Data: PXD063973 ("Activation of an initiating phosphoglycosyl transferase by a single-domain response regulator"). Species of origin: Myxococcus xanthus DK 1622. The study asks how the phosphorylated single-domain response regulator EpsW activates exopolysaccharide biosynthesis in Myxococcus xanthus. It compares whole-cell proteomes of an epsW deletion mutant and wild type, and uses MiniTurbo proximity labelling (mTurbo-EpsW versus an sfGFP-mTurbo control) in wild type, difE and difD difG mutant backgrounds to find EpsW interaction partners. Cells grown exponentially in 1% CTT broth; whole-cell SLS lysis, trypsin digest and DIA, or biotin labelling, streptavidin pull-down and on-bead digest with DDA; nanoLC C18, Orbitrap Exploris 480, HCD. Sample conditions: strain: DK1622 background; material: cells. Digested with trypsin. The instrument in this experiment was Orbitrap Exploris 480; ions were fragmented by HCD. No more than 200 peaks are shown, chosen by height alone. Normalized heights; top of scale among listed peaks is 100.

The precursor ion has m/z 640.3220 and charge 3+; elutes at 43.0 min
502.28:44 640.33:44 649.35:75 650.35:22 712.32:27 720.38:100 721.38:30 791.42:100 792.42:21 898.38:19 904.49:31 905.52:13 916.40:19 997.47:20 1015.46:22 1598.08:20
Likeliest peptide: EATEADIEGVIAAFANAAR (good, 90%)
Modifications: none
Elemental formula: C82H131N23O30
Share of listed intensity explained: 84%
Bonds covered: 6 of 18
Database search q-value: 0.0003
From protein: Oxidoreductase, FAD/FMN-binding (MXAN_3389, Q1D6Y7)
Residues: 133-151
Measured neutral mass: 1917.944 Da
What each peak is:
  791.42 y8
  720.38 y7
  649.35 y6
  502.28 y5
  904.49 y9
  721.38 y7 isotope
  712.32 b7-H2O
  1015.46 b10
  650.35 y6 isotope
  792.42 y8 isotope
  916.40 b9
  898.38 b9-H2O